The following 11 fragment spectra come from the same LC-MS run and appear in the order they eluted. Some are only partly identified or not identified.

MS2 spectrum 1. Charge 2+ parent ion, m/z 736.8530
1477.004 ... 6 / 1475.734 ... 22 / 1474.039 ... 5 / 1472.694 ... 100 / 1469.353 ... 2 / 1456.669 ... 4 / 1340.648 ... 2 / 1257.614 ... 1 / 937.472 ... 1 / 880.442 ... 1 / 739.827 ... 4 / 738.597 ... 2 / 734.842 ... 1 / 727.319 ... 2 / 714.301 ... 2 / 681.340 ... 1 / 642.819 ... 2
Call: none found

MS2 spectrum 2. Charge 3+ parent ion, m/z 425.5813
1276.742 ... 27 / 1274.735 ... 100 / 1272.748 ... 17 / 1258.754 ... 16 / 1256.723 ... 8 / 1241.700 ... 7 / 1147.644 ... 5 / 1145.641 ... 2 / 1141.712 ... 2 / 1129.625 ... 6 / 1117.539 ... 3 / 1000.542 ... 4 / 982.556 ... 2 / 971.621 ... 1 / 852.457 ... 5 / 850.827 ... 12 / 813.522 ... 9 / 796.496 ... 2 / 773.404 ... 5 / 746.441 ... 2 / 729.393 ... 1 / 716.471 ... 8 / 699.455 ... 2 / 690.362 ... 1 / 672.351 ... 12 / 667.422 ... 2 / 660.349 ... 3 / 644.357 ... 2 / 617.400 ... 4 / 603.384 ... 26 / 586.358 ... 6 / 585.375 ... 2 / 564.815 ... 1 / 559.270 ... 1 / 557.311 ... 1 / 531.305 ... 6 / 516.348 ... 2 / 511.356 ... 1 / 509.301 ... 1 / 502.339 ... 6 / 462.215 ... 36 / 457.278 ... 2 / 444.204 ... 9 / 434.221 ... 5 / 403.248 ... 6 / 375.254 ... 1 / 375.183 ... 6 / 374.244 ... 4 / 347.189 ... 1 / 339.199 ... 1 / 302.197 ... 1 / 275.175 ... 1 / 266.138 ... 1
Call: KEGM[+15.9949]PITLTIR - 0.85
Explained intensity: 60% | Protein match: 1-phosphatidylinositol 4,5-bisphosphate phosphodiesterase zeta-1 (PLCZ1, Q86YW0) | Location: 477-487
Assignments:
302.20 → y5^2
444.20 → b4-H2O
462.22 → b4
502.34 → y4
509.30 → y9^2
559.27 → b5
564.82 → y10-H2O^2
585.38 → y5-H2O
586.36 → y5-NH3
603.38 → y5
644.36 → a6
672.35 → b6
699.46 → y6-NH3
716.47 → y6
773.40 → b7
796.50 → y7-NH3
813.52 → y7
1000.54 → y9-NH3
1129.63 → y10-NH3
1274.74 → p

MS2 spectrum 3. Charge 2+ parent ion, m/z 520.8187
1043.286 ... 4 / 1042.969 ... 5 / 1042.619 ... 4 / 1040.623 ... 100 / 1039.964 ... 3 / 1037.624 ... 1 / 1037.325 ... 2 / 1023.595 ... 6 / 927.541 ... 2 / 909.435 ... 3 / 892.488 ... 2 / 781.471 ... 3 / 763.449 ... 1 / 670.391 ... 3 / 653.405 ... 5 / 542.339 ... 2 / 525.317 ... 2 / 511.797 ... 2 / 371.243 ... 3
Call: RTIPGKQQL - 0.90
Explained intensity: 73% | Protein match: T-complex protein 1 subunit eta (CCT7, Q99832) | Location: 425-433
Assignments:
371.24 → b3
525.32 → b5
670.39 → y6
781.47 → b7
1040.62 → p

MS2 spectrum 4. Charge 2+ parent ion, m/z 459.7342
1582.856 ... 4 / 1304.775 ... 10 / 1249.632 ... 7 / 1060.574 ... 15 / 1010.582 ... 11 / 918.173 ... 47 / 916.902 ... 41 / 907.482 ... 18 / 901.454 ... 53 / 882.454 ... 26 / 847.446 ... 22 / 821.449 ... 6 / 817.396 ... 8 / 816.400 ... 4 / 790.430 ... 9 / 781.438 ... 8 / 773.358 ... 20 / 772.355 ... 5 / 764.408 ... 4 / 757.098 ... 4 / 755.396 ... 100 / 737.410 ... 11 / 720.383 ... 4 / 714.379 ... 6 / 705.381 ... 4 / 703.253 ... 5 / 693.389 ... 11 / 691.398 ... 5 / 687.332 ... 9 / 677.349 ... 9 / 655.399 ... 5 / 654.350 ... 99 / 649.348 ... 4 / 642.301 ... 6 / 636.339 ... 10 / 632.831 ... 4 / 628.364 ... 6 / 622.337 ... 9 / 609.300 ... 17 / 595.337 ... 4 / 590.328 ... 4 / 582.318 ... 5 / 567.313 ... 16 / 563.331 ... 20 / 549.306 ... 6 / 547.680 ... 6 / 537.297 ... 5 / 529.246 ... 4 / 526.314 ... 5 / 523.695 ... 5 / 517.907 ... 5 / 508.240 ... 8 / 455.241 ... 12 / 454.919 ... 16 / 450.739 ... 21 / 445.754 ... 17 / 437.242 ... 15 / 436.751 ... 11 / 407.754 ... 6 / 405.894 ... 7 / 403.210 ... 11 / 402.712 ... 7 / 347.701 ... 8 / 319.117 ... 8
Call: unidentified

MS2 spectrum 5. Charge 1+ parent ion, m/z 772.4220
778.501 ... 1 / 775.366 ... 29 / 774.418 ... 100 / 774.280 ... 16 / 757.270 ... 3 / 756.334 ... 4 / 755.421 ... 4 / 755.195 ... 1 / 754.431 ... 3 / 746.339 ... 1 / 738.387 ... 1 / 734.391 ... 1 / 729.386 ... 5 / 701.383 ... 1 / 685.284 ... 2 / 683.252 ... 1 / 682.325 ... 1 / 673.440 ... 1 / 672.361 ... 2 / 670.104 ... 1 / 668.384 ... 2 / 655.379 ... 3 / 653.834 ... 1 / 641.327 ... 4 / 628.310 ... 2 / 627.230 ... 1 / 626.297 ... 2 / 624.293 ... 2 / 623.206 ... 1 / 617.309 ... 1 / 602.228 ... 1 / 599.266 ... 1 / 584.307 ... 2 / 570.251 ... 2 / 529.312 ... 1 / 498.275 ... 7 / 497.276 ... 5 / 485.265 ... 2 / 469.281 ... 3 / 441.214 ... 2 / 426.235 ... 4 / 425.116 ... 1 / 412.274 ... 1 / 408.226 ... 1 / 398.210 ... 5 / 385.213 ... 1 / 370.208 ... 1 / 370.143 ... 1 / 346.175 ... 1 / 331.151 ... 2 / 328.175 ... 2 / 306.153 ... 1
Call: APASAVSGL - 0.75; or ASGIPASGI - 0.10
The evidence is split between these peptides.
Assignments (top candidate):
370.21 → a5
398.21 → b5
469.28 → a6
497.28 → b6
584.31 → b7
641.33 → b8
701.38 → y8

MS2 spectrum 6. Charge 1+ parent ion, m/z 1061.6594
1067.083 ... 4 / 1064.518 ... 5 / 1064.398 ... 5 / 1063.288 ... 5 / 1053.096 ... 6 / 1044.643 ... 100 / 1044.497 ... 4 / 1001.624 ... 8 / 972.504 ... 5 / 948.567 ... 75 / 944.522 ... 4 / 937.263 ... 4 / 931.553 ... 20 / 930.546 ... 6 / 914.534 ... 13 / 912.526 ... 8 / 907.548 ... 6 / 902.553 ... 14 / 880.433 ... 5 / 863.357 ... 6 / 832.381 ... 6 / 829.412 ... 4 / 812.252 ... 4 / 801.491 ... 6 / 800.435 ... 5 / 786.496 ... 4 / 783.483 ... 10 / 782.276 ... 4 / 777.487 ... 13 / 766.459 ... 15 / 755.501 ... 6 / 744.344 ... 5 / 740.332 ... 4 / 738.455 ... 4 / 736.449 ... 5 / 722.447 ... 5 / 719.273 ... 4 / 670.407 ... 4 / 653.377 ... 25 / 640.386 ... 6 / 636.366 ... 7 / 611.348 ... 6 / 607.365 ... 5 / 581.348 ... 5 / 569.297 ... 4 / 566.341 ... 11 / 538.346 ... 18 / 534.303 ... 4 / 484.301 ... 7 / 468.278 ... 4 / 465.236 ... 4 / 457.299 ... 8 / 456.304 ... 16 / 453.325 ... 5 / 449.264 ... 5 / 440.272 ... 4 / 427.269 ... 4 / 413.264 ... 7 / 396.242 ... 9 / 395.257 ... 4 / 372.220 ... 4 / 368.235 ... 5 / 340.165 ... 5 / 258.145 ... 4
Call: RQKAVSLFL - 0.95
Explained intensity: 24% | Protein match: Interferon alpha-inducible protein 6 (IFI6, P09912) | Location: 2-10
Assignments:
258.15 → internal-AVS
413.26 → b3
427.27 → internal-QKAV
456.30 → a4
484.30 → b4
566.34 → b5-NH3
653.38 → b6-NH3
670.41 → b6
755.50 → a7
766.46 → b7-NH3
777.49 → y7
783.48 → b7
902.55 → a8
930.55 → b8

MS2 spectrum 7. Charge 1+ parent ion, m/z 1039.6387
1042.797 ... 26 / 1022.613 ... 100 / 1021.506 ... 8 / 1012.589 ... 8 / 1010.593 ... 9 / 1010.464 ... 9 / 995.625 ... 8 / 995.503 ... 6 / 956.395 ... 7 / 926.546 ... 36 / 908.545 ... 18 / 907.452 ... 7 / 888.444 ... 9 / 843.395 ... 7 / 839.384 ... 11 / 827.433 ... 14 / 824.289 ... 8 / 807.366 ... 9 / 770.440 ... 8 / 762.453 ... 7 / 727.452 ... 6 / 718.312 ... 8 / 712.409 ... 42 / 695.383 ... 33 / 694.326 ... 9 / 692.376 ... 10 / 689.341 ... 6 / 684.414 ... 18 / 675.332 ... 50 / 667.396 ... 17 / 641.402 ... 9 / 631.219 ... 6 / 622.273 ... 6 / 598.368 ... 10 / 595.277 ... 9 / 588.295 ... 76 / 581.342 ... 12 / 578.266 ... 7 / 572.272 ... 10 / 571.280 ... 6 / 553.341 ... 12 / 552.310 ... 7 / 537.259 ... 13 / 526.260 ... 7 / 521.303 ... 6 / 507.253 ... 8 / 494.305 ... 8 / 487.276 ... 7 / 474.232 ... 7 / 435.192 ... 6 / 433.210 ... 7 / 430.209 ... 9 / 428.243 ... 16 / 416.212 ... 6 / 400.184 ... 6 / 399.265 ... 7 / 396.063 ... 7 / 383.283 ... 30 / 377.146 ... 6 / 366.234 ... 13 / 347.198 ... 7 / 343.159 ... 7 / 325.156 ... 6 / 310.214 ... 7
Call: LSVVLEALVP - 0.85
Explained intensity: 25%
Assignments:
310.21 → y3-H2O
399.27 → b4
641.40 → b6
712.41 → b7
908.55 → y9-H2O
926.55 → y9
1022.61 → p-NH3

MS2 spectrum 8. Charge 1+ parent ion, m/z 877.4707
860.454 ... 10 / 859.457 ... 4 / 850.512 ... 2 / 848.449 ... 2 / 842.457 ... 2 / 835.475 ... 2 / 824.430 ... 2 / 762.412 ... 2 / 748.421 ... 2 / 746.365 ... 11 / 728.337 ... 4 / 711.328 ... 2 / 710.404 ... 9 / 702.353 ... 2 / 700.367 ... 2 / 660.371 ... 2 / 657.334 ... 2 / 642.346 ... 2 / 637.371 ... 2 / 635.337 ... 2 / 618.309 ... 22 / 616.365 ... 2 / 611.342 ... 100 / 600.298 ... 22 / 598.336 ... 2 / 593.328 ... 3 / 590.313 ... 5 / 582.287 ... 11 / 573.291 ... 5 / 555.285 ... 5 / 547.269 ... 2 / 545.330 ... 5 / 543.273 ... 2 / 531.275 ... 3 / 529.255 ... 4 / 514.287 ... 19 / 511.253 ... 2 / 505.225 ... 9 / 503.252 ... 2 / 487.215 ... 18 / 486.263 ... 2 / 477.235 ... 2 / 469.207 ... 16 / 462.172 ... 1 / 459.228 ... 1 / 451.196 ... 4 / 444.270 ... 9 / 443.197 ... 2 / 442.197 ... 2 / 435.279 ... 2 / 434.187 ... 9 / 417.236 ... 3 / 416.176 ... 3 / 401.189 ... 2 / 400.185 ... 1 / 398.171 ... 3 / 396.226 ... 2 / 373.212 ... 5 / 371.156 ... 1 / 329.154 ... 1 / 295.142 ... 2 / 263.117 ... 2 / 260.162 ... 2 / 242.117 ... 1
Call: SSSATALQI - 0.98
Explained intensity: 29% | Protein match: NHS-like protein 3 (NHSL3, Q9P206) | Location: 760-768
Assignments:
260.16 → y2
416.18 → b5-H2O
434.19 → b5
477.24 → a6
487.22 → b6-H2O
505.23 → b6
545.33 → y5
590.31 → a7
600.30 → b7-H2O
616.37 → y6
618.31 → b7
746.37 → b8
859.46 → p-H2O

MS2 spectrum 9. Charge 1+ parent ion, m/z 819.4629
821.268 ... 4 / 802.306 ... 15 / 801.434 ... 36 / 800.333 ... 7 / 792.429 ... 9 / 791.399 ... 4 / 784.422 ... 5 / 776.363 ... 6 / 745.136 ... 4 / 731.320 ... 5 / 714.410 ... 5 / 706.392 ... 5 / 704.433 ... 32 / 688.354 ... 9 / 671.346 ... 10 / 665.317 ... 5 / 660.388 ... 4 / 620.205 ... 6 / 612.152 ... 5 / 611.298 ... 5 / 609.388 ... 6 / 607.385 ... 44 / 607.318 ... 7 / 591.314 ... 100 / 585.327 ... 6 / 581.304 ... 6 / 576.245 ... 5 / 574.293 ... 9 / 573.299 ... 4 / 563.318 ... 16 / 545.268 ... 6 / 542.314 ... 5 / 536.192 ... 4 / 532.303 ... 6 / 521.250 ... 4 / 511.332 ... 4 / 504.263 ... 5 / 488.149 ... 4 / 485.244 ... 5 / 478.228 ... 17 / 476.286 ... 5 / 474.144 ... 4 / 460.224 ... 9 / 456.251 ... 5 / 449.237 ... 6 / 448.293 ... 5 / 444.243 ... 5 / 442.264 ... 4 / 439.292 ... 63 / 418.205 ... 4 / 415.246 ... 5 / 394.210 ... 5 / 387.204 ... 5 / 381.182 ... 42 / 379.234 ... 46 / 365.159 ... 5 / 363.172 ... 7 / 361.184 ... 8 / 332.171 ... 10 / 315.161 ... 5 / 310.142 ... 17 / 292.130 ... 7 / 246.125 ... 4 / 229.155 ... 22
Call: DPPAPLPL - 0.95
Explained intensity: 63% | Protein match: Palmitoyl-protein thioesterase 1 (PPT1, P50897) | Location: 28-35
Assignments:
229.16 → y2
310.14 → b3
363.17 → b4-H2O
379.23 → internal-PAPL
381.18 → b4
439.29 → y4
460.22 → b5-H2O
476.29 → internal-PPAPL
478.23 → b5
563.32 → a6
573.30 → b6-H2O
591.31 → b6
607.39 → y6
688.35 → b7
704.43 → y7
801.43 → p-H2O

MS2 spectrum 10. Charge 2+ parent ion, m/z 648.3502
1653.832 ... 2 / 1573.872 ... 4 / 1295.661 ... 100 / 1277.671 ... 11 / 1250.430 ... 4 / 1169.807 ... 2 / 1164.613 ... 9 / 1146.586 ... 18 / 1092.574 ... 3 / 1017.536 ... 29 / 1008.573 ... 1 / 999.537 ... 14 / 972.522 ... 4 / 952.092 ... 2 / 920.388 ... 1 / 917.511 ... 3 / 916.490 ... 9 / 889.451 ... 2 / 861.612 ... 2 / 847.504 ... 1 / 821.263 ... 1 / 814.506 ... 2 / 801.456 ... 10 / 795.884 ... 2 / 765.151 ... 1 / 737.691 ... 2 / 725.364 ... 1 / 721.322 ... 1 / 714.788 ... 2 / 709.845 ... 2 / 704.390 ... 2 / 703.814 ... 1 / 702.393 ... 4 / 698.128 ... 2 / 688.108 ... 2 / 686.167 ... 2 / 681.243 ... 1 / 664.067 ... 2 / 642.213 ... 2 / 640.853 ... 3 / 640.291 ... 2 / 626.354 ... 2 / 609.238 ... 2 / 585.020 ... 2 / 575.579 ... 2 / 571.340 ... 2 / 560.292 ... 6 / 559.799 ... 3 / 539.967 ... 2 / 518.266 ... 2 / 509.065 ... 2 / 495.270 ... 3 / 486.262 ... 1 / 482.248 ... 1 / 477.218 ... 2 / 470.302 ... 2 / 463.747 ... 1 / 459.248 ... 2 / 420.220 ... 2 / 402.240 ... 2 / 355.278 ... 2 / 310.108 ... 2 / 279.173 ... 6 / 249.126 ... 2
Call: KLLDTMVDTFL - 0.98
Explained intensity: 33% | Protein match: Polyamine-modulated factor 1 (PMF1, Q6P1K2) | Location: 36-46
Assignments:
279.17 → y2
355.28 → b3
470.30 → b4
571.34 → b5
702.39 → b6
725.36 → y6
801.46 → b7
916.49 → b8
999.54 → b9-H2O
1017.54 → b9
1146.59 → b10-H2O
1164.61 → b10

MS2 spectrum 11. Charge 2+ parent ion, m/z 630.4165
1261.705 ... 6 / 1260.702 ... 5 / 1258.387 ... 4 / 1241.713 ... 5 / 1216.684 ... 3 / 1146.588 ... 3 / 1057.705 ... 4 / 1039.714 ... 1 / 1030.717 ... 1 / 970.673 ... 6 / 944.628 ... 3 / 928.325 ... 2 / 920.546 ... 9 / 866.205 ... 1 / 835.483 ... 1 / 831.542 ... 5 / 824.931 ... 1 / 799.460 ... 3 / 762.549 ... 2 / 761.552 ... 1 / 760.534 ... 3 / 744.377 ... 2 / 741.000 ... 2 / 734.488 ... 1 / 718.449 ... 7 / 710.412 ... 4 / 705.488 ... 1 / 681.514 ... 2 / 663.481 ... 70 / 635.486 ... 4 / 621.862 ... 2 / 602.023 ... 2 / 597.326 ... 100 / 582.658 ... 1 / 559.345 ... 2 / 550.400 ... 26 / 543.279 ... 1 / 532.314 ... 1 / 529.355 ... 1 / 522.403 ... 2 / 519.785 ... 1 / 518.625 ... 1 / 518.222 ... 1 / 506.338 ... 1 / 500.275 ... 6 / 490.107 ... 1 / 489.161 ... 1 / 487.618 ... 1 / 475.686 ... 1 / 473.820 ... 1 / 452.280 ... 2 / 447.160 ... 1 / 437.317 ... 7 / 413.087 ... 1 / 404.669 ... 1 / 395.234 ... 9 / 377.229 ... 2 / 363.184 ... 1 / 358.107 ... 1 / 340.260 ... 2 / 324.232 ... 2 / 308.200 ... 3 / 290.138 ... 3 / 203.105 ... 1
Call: LLLPLLPPLSPS - 0.90
Explained intensity: 75% | Protein match: Insulin-like growth factor-binding protein-like 1 (IGFBPL1, Q8WX77) | Location: 14-25
Assignments:
203.11 → y2
290.14 → y3
308.20 → internal-LPP
324.23 → internal-LLP
340.26 → b3
395.23 → internal-PPLS
437.32 → b4
500.28 → y5
522.40 → a5
550.40 → b5
597.33 → y6
635.49 → a6
663.48 → b6
710.41 → y7
760.53 → b7
920.55 → y9
970.67 → b9
1057.71 → b10

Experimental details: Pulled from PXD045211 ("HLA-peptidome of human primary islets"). The sample derives from Homo sapiens. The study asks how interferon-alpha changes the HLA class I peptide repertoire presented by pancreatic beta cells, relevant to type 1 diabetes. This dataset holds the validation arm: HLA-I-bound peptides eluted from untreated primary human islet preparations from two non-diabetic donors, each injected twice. Conditions of this sample: material: pancreatic islets; clinical group: non-diabetic donor; treatment: none (untreated); extract: HLA class I-bound peptides (W6/32 immunoprecipitation). Digestion protocol: none (no protease). Which instrument? timsTOF SCP.